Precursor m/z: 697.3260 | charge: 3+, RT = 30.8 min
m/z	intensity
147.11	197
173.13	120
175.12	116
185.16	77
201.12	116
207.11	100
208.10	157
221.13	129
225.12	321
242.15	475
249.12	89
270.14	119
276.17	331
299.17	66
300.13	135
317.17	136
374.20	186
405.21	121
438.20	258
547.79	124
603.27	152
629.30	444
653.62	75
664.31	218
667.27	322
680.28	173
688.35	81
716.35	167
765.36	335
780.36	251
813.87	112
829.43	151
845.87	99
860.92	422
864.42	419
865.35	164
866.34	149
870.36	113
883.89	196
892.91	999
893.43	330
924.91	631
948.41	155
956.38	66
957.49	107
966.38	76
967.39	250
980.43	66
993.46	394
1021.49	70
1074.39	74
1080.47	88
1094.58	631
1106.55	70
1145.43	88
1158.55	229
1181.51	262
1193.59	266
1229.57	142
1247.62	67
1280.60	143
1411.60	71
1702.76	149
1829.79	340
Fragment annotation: 147.11: y1+ +K, 438.20: y4+ +SGM[+15.9949], 667.27: y6+ +ND, 780.36: y7+ +I, 893.43: y8+ +L, 1021.49: y9+ +Q, 1158.55: y10+ +H, 1229.57: y11+ +A, 845.87: y15++, 924.91: y17++ +GT, 242.15: b2+ +LQ, 299.17: b3+ +G, 374.20: y4-CH4SO+, 603.27: y6-CH4SO+, 829.43: y8-CH4SO+, 957.49: y9-CH4SO+, 813.87: y15-CH4SO++, 892.91: y17-CH4SO++, 980.43: y18-NH3++, 225.12: b2-NH3+
Likeliest peptide: LQGTNM[+15.9949]EAAHQLINDSGM[+15.9949]K
Posterior probability: 99%
Modified residues: oxidation on M6 and oxidation on M18
Elemental formula: C84H140N26O32S2
Theoretical neutral mass: 2088.9568 Da
Mass error: -0.3 ppm
Matched intensity: 39%
Cleavages seen: 11 of 18
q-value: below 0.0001
Protein's organism: Sordaria macrospora
Precursor neutral mass: 2088.956 Da
Stretches of unproven order: L1-Q2, N5-A8, N14-D15, S16-M18
Probable co-eluting peptide: ISSLEVTTEGETK, 2+, precursor 697.35. Ions: 201.12: b2+, 664.31: y6+, 765.36: y7+, 864.42: y8+, 993.46: y9+, 1106.55: y10+, 1193.59: y11+

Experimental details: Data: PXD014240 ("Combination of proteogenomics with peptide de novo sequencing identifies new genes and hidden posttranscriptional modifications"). organism=Sordaria macrospora. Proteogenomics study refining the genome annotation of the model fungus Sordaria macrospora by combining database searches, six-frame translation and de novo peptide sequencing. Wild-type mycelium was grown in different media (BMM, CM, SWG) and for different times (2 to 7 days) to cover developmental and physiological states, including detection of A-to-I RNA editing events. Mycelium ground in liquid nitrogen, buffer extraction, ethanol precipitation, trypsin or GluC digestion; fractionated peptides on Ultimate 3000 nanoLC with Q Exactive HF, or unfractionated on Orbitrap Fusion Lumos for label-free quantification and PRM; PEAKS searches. Sample conditions: strain: R19027 (wild type); genotype: wild type; genome: PRJNA391581; material: mycelium; time: 7 days; medium: BMM liquid medium; method: trypsin digestion, pH 8. Proteins were subjected to digestion with trypsin.